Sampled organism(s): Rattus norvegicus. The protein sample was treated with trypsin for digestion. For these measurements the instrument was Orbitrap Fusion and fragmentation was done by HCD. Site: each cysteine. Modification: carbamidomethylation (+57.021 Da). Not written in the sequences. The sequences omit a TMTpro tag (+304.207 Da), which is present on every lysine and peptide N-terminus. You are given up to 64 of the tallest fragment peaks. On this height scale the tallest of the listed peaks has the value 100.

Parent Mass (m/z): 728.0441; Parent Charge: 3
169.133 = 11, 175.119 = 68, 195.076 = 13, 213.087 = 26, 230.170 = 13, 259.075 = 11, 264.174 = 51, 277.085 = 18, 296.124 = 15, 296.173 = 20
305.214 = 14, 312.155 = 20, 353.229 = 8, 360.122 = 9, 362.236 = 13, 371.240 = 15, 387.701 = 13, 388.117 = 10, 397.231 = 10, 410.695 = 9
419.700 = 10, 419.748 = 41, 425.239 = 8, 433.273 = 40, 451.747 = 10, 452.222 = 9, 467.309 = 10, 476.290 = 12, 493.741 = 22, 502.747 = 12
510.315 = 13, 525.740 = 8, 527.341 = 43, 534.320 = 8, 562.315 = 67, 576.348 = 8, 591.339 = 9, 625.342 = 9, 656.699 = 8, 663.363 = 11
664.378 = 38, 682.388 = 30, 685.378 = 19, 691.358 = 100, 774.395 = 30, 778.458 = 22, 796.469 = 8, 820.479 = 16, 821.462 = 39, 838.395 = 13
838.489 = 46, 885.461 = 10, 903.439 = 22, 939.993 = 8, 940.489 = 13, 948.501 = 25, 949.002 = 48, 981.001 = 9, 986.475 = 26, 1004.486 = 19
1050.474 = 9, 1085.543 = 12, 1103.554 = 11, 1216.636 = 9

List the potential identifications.
GAEEM[Oxidation]ETVIPVDIM[Oxidation]RR (confidence 99%)

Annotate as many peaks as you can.
y1 +R = 175.119 | y4 +IM[Oxidation]R = 591.339 | y4²⁺ = 296.173 | y7²⁺ +PVD = 451.747 | b1 +G = 362.236 | b2 +A = 433.273 | b3 +E = 562.315 | b4 +E = 691.358 | b5 +M[Oxidation] = 838.395 | y4-CH4SO = 527.341 | y4-CH4SO²⁺ = 264.174 | y7-CH4SO = 838.489 | y7-NH3 = 885.461 | y7-CH4SO²⁺ = 419.748 | b5-CH4SO = 774.395 | b6-CH4SO = 903.439 | b7-CH4SO = 1004.486 | b7-H2O = 1050.474 | b8-CH4SO = 1103.554 | b9-CH4SO = 1216.636 | a3 = 534.320 | a4 = 663.363 | int PVD = 312.155 | int IPVD = 425.239 | intact tag = 305.214

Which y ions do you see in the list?
y1, y4 and y7.

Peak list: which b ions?
b1, b2, b3, b4 and b5.